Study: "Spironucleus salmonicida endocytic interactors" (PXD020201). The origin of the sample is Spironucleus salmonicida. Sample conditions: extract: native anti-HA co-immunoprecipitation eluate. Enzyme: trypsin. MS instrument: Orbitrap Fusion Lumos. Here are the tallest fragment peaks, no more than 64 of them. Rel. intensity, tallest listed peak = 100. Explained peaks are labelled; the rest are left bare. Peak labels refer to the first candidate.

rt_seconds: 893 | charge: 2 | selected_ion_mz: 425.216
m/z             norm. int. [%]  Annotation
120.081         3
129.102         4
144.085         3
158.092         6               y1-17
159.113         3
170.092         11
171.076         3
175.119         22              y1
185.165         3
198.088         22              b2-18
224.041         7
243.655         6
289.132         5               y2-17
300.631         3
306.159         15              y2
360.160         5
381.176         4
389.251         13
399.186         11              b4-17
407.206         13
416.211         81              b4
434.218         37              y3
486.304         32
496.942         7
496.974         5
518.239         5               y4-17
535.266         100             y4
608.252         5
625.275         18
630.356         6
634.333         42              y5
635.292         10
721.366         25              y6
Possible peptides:
1. QSVTQMR: 0.99
Mods: none | Chemical formula: C33H60N12O12S | Calculated mass: 848.4174 Da | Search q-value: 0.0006 | Order taken from the database: none